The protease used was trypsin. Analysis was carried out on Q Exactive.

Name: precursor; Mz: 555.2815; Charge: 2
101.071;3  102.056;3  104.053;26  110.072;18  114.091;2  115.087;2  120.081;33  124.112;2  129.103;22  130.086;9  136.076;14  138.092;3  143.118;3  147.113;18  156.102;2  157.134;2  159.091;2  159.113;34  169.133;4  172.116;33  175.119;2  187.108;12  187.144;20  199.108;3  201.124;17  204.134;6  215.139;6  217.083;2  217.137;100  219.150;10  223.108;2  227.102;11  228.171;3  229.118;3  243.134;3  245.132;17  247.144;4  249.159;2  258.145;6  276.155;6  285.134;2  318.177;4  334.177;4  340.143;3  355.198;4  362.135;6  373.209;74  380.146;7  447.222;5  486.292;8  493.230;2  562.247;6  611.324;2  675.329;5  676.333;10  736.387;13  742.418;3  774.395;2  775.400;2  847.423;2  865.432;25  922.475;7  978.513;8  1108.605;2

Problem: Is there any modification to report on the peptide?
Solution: No.

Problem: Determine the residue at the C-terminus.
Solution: Lysine, symbol K.

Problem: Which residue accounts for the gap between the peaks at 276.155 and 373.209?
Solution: The residue matching the gap of 97.054 is proline (P), residue mass 97.053.

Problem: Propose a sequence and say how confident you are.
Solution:
1) MLESYLPEK (99%)

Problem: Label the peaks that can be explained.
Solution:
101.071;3[n/a]  102.056;3[immonium E]  104.053;26[immonium M]  110.072;18[n/a]  114.091;2[n/a]  115.087;2[n/a]  120.081;33[n/a]  124.112;2[n/a]  129.103;22[y1-H2O]  130.086;9[y1-NH3]  136.076;14[immonium Y]  138.092;3[n/a]  143.118;3[n/a]  147.113;18[y1]  156.102;2[n/a]  157.134;2[n/a]  159.091;2[n/a]  159.113;34[n/a]  169.133;4[n/a]  172.116;33[n/a]  175.119;2[n/a]  187.108;12[n/a]  187.144;20[n/a]  199.108;3[internal-PE-CO]  201.124;17[n/a]  204.134;6[n/a]  215.139;6[internal-LE-CO]  217.083;2[internal-ES]  217.137;100[a2]  219.150;10[n/a]  223.108;2[n/a]  227.102;11[internal-PE]  228.171;3[n/a]  229.118;3[n/a]  243.134;3[internal-LE]  245.132;17[b2]  247.144;4[n/a]  249.159;2[n/a]  258.145;6[y2-H2O]  276.155;6[y2]  285.134;2[n/a]  318.177;4[n/a]  334.177;4[n/a]  340.143;3[n/a]  355.198;4[y3-H2O]  362.135;6[internal-ESY-H2O]  373.209;74[y3]  380.146;7[internal-ESY]  447.222;5[n/a]  486.292;8[y4]  493.230;2[internal-LESY]  562.247;6[n/a]  611.324;2[n/a]  675.329;5[n/a]  676.333;10[n/a]  736.387;13[y6]  742.418;3[n/a]  774.395;2[n/a]  775.400;2[n/a]  847.423;2[y7-H2O]  865.432;25[y7]  922.475;7[n/a]  978.513;8[y8]  1108.605;2[n/a]

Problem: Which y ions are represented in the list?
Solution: y1, y2, y3, y4, y6, y7 and y8.

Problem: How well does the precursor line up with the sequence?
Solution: The computed m/z is 555.2810; the error is therefore +0.9 ppm.